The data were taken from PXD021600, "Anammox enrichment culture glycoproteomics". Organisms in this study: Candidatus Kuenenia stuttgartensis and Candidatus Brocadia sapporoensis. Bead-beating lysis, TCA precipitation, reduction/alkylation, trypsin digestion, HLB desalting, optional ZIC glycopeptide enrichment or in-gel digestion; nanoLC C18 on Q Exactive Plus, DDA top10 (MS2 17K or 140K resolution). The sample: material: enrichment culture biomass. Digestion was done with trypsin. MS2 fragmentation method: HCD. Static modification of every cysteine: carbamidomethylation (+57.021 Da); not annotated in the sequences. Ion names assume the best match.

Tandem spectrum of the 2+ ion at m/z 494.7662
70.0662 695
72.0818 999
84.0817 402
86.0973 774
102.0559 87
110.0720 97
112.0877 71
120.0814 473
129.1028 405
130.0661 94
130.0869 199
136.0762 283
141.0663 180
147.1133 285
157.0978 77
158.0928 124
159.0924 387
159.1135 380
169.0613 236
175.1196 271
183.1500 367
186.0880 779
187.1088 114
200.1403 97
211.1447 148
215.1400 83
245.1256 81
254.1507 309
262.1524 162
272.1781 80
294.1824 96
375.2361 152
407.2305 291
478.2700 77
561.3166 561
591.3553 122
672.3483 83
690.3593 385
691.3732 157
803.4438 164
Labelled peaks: {"y1": 175.1196, "y2": 262.1524, "y3": 375.2361, "y4": 561.3166, "y5": 690.3593, "y6": 803.4438, "b2": 186.0880, "y2-17": 245.1256, "y5-18": 672.3483, "b2-17": 169.0613, "a2": 158.0928, "imm. L/I": 86.0973, "imm. E": 102.0559, "imm. R-17": 112.0877, "imm. W": 159.0924}
Candidates:
- ANIEWISR (prob. 99%)
Mods: none
Theoretical neutral mass: 987.5138 Da
Backbone bonds with an ion: 6 of 7
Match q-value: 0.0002
Measured neutral mass: 987.518 Da